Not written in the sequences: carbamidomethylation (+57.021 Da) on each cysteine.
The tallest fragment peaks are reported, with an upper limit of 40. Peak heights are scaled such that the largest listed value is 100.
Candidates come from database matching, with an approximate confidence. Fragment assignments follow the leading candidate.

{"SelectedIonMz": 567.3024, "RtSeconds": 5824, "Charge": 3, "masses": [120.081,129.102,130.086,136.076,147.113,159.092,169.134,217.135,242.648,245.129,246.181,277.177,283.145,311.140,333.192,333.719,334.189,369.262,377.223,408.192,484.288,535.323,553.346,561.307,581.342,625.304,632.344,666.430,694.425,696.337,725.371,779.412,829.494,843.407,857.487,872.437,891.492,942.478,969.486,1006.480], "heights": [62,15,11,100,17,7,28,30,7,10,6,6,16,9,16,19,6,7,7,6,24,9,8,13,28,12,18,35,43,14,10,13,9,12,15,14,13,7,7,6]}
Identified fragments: y1 +K at 147.113, y2 +V at 246.181, y3 +M at 377.223, y5 +TM[Oxidation] at 625.304, y6 +A at 696.337, y7 +F at 843.407, y8 +Y at 1006.480, b3 +IVR at 369.262, b4 +D at 484.288, b4^2 at 242.648, b5 +P at 581.342, b6 +I at 694.425, b7 +Y at 857.487, y1-H2O at 129.102, y1-NH3 at 130.086, y6-CH4SO at 632.344, y7-CH4SO at 779.412, y8-CH4SO at 942.478, a5 at 553.346, a6 at 666.430, a7 at 829.494, prec-H2O^3 at 561.307, internal YF-CO at 283.145, internal YF at 311.140, immonium F at 120.081, immonium Y at 136.076
Potential peptides:
1) IVRDPIYFATM[Oxidation]MVK	strong, 90%
2) IVRDPIYFATMM[Oxidation]VK	very weak, 10%
The fragments leave the site open.
Modified residues: oxidation on M11; Molecular formula: C78H126N18O20S2; Theoretical neutral mass: 1698.8837 Da; Bonds covered: 10 of 13; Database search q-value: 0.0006; Residues the ladder does not order: I1-R3, T10-M11

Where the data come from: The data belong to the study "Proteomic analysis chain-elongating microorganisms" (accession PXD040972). Sample conditions: organism: Clostridium kluyveri-dominated enrichment culture; material: cell pellet; medium: mineral medium. The digesting enzyme was trypsin. Precursors were fragmented using HCD; instrument: Q Exactive.